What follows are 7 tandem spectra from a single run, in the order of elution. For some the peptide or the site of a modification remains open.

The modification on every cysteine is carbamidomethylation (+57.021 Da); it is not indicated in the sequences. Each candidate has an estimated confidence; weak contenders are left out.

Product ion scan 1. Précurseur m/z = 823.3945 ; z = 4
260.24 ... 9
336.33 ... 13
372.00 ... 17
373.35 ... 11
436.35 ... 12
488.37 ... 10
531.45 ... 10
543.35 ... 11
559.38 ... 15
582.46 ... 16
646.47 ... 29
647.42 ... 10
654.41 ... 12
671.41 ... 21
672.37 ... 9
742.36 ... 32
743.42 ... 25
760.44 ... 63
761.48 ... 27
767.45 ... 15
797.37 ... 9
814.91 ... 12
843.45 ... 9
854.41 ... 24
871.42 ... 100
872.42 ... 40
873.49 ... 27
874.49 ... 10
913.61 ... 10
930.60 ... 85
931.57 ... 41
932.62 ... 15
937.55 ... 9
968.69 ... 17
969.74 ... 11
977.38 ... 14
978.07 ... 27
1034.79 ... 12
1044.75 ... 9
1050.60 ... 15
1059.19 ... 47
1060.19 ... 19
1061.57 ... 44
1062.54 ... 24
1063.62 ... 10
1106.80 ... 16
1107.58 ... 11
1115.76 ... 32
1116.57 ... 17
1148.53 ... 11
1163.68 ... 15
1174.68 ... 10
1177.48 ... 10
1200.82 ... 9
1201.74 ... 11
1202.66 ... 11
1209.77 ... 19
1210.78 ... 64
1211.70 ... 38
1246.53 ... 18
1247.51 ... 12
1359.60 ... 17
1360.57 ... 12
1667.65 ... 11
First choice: QREEQAEPD(-h2o)GTEEADKSAYLMGLNSADLLK, probability 40%; QREEQAEPDGT(-h2o)EEADKSAYLMGLNSADLLK, probability 15%; QREEQAEPDGTEEAD(-h2o)KSAYLMGLNSADLLK, probability 15%; QREEQAEPDGTE(-h2o)EADKSAYLMGLNSADLLK, probability 5%; something else, probability 25%
Localization is not certain.
Interpreted peaks, assuming the first: y2 +LK = 260.24 | y3 +L = 373.35 | y4 +D = 488.37 | y5 +A = 559.38 | y6 +S = 646.47 | y7 +N = 760.44 | y8 +L = 873.49 | y9 +G = 930.60 | y10 +M = 1061.57 | y10^2 = 531.45 | y11 +L = 1174.68 | y19^2 = 1034.79 | y23^2 = 1210.78 | b4 = 543.35 | b5 +Q = 671.41 | b5^2 = 336.33 | b6 +A = 742.36 | b7 +E = 871.42 | b7^2 = 436.35 | b15 = 1667.65 | b18^2 +KSA = 977.38 | b19^2 +Y = 1059.19 | b20^2 +L = 1115.76 | b22^2 +MG = 1209.77 | y9-NH3 = 913.61 | y23-H2O^2 = 1201.74 | b5-NH3 = 654.41 | b7-NH3 = 854.41 | a7 = 843.45 | y6 isotope = 647.42 | b5 isotope = 672.37 | y7 isotope = 761.48 | b7 isotope = 872.42 | y8 isotope = 874.49 | y9 isotope = 931.57 | y10 isotope = 1062.54

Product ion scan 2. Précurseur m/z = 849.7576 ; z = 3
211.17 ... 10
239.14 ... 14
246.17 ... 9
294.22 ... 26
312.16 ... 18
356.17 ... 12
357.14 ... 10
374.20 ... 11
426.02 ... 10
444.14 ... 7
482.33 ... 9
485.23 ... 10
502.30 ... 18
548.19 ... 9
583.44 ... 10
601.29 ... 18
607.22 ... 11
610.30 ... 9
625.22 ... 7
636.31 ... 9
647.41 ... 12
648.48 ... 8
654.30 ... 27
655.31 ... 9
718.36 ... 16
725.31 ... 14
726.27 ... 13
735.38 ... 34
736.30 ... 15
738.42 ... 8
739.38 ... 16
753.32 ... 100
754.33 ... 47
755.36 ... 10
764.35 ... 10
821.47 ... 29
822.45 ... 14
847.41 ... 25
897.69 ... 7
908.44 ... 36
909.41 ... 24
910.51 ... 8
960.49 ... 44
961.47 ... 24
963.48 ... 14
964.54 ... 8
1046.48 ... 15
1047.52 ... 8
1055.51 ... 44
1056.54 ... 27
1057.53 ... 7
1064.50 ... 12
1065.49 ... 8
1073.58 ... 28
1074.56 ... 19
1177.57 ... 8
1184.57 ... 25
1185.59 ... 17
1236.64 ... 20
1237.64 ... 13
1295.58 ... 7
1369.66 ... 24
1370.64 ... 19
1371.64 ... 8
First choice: THTQDAVPLTLGQ(deam)EFSGYVQQVK, probability 50%; THTQDAVPLTLGQEFSGYVQQVK isolated at M+1, probability 45%
Either deamidation, or the instrument picked a heavier isotope.
Interpreted peaks, assuming the first: y2 +VK = 246.17 | y3 +Q = 374.20 | y4 +Q = 502.30 | y5 +V = 601.29 | y6 +Y = 764.35 | y7 +G = 821.47 | y8 +S = 908.44 | y9 +F = 1055.51 | y10 +E = 1184.57 | b2 +TH = 239.14 | b6 = 654.30 | b7 +V = 753.32 | b9 +PL = 963.48 | b9^2 = 482.33 | b10 +T = 1064.50 | b11 +L = 1177.57 | y3-H2O = 356.17 | y4-NH3 = 485.23 | y11-H2O = 1295.58 | b6-H2O = 636.31 | b7-H2O = 735.38 | b10-H2O = 1046.48 | a2 = 211.17 | a3 = 312.16 | a7 = 725.31 | b6 isotope = 655.31 | b7 isotope = 754.33 | y7 isotope = 822.45 | y8 isotope = 909.41 | b9 isotope = 964.54 | y9 isotope = 1056.54 | b10 isotope = 1065.49 | y10 isotope = 1185.59

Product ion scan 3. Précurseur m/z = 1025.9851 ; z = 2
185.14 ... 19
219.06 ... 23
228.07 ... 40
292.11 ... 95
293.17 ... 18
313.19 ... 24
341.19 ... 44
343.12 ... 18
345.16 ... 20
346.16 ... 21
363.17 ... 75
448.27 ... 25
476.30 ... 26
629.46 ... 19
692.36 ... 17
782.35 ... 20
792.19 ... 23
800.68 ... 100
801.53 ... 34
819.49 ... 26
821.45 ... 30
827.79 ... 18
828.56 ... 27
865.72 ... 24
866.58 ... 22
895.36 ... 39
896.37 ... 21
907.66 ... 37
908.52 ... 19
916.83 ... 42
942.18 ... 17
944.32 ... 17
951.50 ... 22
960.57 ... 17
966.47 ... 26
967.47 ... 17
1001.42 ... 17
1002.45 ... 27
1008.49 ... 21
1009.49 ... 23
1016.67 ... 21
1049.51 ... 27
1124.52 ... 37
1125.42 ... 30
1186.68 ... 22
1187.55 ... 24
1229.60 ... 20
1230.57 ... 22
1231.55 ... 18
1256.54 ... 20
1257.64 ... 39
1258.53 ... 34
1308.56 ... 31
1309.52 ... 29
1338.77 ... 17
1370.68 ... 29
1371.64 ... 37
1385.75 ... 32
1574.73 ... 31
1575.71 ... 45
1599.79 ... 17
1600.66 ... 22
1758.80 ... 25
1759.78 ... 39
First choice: YKAISEELDHALN(deam)DMTSI, probability 90%
Interpreted peaks: y2 +SI = 219.06 | y9 = 1002.45 | y11 +LD = 1230.57 | y14 +SEE = 1575.71 | y16 +AI = 1759.78 | b2 +YK = 292.11 | b3 +A = 363.17 | b4 +I = 476.30 | b6 +SE = 692.36 | b7 +E = 821.45 | b9 +LD = 1049.51 | b10 +H = 1186.68 | b11 +A = 1257.64 | b11^2 = 629.46 | b12 +L = 1370.68 | b14 +N(deam)D = 1600.66 | b16^2 +MT = 916.83 | b17^2 +S = 960.57 | b3-H2O = 345.16 | b3-NH3 = 346.16 | a4 = 448.27 | a11 = 1229.60 | y11 isotope = 1231.55 | b11 isotope = 1258.53

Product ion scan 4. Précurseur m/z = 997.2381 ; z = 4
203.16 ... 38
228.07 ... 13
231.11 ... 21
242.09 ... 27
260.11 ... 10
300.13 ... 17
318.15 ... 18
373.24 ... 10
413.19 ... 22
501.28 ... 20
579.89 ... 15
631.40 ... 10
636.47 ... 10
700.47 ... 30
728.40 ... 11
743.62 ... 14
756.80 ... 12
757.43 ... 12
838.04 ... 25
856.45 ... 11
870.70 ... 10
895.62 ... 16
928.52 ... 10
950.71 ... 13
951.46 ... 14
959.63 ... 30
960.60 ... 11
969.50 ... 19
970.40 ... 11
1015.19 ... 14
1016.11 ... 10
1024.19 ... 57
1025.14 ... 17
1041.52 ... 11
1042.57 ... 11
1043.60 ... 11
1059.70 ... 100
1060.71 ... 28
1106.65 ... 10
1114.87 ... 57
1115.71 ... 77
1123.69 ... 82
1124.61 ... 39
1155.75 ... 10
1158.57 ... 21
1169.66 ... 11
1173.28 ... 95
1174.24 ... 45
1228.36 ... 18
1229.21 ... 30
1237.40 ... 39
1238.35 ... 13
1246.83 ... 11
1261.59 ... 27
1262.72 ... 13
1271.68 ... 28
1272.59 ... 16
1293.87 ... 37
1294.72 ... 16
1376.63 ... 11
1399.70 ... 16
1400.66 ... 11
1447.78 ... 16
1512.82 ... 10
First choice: MVSLLQEKNDLQLQ(deam)VQAEQDNLADAEERCDQLIK, probability 35%; MVSLLQEKNDLQLQVQAEQDNLADAEERCDQLIK isolated at M+1, probability 25%; MVSLLQEKNDLQLQVQ(deam)AEQDNLADAEERCDQLIK, probability 20%; MVSLLQEKNDLQLQVQAEQ(deam)DNLADAEERCDQLIK, probability 10%
Interpreted peaks, assuming the first: y2 +IK = 260.11 | y3 +L = 373.24 | y4 +Q = 501.28 | y10 = 1261.59 | y10^2 = 631.40 | y11 +D = 1376.63 | y12 +A = 1447.78 | y14^2 +NL = 838.04 | y15^2 +D = 895.62 | y16^2 +Q = 959.63 | y17^2 +E = 1024.19 | y18^2 +A = 1059.70 | y19^2 +Q = 1123.69 | y20^2 +V = 1173.28 | y21^2 +Q(deam) = 1237.40 | y22^2 +L = 1293.87 | b2 +MV = 231.11 | b3 +S = 318.15 | b9 = 1043.60 | b10 +D = 1158.57 | b10^2 = 579.89 | b11 +L = 1271.68 | b11^2 = 636.47 | b12 +Q = 1399.70 | b12^2 = 700.47 | b13 +L = 1512.82 | b3-H2O = 300.13 | b4-H2O = 413.19 | a2 = 203.16 | y10 isotope = 1262.72 | b11 isotope = 1272.59 | b12 isotope = 1400.66

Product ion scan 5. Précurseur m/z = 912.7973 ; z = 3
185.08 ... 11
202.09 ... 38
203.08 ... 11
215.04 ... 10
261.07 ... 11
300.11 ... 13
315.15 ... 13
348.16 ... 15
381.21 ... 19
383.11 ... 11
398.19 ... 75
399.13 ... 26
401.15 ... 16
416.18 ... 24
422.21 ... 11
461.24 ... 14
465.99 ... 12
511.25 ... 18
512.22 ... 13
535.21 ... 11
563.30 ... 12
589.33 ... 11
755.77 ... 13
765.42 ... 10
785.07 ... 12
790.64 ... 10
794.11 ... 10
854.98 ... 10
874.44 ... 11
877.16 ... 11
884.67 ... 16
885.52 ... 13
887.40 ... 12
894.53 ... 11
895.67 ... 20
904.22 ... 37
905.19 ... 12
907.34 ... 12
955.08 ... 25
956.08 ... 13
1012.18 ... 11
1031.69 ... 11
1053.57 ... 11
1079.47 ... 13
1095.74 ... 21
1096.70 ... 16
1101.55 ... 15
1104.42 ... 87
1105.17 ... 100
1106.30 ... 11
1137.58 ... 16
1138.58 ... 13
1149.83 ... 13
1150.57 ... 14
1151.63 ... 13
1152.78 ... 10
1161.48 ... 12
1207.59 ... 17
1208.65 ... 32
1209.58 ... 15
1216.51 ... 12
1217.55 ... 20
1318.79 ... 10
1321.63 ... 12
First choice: SNITIPSDTPEMLQ(deam)AHINALQISNK, probability 45%; SNITIPSDTPEMLQAHINALQISNK isolated at M+1, probability 10%; something else, probability 45%
Either deamidation, or the instrument picked a heavier isotope.
Interpreted peaks, assuming the first: y2 +NK = 261.07 | y3 +S = 348.16 | y4 +I = 461.24 | y5 +Q = 589.33 | y8 +NAL = 887.40 | y10 +HI = 1137.58 | y11 +A = 1208.65 | y16^2 = 904.22 | y17^2 +T = 955.08 | y20^2 +PSD = 1104.42 | b2 +SN = 202.09 | b3 +I = 315.15 | b4 +T = 416.18 | b2-NH3 = 185.08 | b4-H2O = 398.19 | b5-H2O = 511.25 | y11 isotope = 1209.58

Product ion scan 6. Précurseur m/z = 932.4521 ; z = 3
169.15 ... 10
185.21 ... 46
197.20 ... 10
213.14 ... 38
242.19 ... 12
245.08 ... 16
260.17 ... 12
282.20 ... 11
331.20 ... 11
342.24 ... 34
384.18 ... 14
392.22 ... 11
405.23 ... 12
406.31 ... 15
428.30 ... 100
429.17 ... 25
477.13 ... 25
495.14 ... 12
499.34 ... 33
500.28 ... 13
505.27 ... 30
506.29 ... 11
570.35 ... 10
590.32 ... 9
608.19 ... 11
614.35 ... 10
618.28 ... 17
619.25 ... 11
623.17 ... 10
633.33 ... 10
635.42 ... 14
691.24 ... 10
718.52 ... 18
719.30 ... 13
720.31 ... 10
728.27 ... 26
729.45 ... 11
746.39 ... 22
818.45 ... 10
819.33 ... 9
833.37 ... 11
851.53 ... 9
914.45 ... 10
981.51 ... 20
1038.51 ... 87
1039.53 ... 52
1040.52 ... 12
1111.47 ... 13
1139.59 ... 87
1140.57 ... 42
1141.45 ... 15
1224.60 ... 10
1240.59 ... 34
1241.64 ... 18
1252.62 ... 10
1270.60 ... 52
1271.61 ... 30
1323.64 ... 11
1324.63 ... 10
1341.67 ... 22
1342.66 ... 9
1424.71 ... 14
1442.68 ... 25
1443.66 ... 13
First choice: IVEYLQSYDEITAMTGD(-h2o)GVNDAPALK, probability 85%; something else, probability 15%
Interpreted peaks: y2 +LK = 260.17 | y3 +A = 331.20 | y4 +P = 428.30 | y5 +A = 499.34 | y6 +D = 614.35 | y10 = 981.51 | y11 +G = 1038.51 | y12 +T = 1139.59 | y12^2 = 570.35 | y13 +M = 1270.60 | y15 +TA = 1442.68 | b2 +IV = 213.14 | b3 +E = 342.24 | b4 +Y = 505.27 | b5 +L = 618.28 | b6 +Q = 746.39 | b7 +S = 833.37 | b9 +YD = 1111.47 | b10 +E = 1240.59 | y2-H2O = 242.19 | y13-H2O = 1252.62 | y14-H2O = 1323.64 | y15-H2O = 1424.71 | a2 = 185.21 | a5 = 590.32 | y14 or y25^2 = 1341.67 | y4 isotope = 429.17 | y5 isotope = 500.28 | b4 isotope = 506.29 | y11 isotope = 1039.53 | y12 isotope = 1140.57 | b10 isotope = 1241.64 | y13 isotope = 1271.61 | y14-H2O isotope = 1324.63 | y15 isotope = 1443.66

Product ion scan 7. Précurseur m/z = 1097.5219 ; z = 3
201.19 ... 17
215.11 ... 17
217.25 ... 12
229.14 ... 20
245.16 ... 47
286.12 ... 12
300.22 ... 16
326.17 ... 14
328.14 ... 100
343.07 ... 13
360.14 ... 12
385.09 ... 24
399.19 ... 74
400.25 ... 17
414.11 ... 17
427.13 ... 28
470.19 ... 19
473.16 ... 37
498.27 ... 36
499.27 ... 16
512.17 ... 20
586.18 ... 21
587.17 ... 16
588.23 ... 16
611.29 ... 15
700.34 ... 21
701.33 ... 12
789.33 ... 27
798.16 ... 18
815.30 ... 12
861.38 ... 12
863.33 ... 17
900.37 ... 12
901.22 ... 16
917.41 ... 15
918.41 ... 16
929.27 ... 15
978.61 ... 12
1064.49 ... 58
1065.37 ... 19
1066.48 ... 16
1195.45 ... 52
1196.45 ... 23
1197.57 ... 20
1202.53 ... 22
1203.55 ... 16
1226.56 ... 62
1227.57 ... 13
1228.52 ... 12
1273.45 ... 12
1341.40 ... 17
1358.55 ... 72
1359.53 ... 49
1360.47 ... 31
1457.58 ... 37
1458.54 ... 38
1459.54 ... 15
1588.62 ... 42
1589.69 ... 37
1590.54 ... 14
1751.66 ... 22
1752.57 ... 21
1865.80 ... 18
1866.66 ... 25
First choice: VDIVAINDPFIDLNYMVYMFQYD(-h2o)STHGK, probability 55%; VDIVAINDPFIDLNYMVYMFQYDST(-h2o)HGK, probability 20%; VDIVAINDPFIDLNYMVYMFQYDS(-h2o)THGK, probability 15%
Localization is not certain.
Interpreted peaks, assuming the first: y7 = 789.33 | y9 +FQ = 1064.49 | y10 +M = 1195.45 | y11 +Y = 1358.55 | y12 +V = 1457.58 | y13 +M = 1588.62 | y14 +Y = 1751.66 | y15 +N = 1865.80 | y20^2 = 1226.56 | b2 +VD = 215.11 | b3 +I = 328.14 | b4 +V = 427.13 | b5 +A = 498.27 | b6 +I = 611.29 | y5-NH3 = 512.17 | y8-NH3 = 900.37 | a3 = 300.22 | a4 = 399.19 | y8 or b16^2 = 917.41 | b5 isotope = 499.27 | y9 isotope = 1065.37 | y10 isotope = 1196.45 | y11 isotope = 1359.53 | y12 isotope = 1458.54 | y13 isotope = 1589.69 | y14 isotope = 1752.57 | y15 isotope = 1866.66

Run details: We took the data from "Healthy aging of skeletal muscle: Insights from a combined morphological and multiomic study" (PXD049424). The sample was prepared from Homo sapiens. The sample was digested using trypsin. Instrument: Orbitrap Fusion Lumos; fragmentation: HCD. Fragments were measured at unit resolution, so match them within 0.5 m/z.